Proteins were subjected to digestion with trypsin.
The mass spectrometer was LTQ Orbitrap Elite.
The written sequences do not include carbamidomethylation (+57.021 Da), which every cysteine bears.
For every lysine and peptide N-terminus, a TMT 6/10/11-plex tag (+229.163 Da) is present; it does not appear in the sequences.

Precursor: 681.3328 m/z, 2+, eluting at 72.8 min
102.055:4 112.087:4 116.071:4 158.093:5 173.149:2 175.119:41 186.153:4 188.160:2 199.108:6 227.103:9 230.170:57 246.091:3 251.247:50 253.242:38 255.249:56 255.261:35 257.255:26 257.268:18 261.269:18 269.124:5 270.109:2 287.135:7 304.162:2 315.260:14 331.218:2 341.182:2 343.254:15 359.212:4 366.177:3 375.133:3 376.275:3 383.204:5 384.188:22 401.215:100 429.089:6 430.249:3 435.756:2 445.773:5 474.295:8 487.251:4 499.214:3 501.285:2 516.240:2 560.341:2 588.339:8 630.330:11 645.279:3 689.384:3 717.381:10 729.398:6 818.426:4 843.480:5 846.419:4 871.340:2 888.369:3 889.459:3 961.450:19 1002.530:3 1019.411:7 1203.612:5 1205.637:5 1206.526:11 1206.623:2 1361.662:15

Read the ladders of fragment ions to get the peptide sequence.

The neutral mass of the precursor (m/z 681.3328, 2+) is 1360.651 Da.

The y ions, taken from the C-terminus, build up from water plus a proton (19.018):
y1 175.119: +156.101 = R
y2 304.162: +129.043 = E
y3 401.215: +97.053 = P
y4 516.240: +115.025 = D
y5 645.279: +129.039 = E
y7 888.369: +243.090 = a gap that could be D + Q, or E + N, or G + W
y8 1019.411: +131.042 = M
From the last y ion to the whole peptide (MH+): 342.25 = L/I with the terminal +229.16

Reading from the N-terminal end, the b series starts at a proton (1.007):
b1 343.254: +342.247 = L/I with the terminal +229.16
b2 474.295: +131.041 = M
b3 588.339: +114.044 = N
b4 717.381: +129.042 = E
b5 846.419: +129.038 = E
b6 961.450: +115.031 = D
MH+ minus water minus the last b ion: 382.20 = residues not identified by this step

matched_peptide = IMNEEDPER; calculated_mass = 1360.650 Da. The ladders do not distinguish L from I.

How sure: very high, 99%
Ions assigned:
* 102.06 = immonium E
* 112.09 = immonium R-NH3
* 158.09 = y1-NH3
* 175.12 = y1
* 230.17 = whole tag
* 287.14 = y2-NH3
* 304.16 = y2
* 315.26 = a1
* 343.25 = b1
* 375.13 = int MNE
* 383.20 = y3-H2O
* 384.19 = y3-NH3
* 401.22 = y3
* 474.30 = b2
* 499.21 = y4-NH3
* 516.24 = y4
* 560.34 = a3
* 588.34 = b3
* 645.28 = y5
* 689.38 = a4
* 717.38 = b4
* 818.43 = a5
* 846.42 = b5
* 871.34 = y7-NH3
* 888.37 = y7
* 961.45 = b6
* 1019.41 = y8
* 1361.66 = p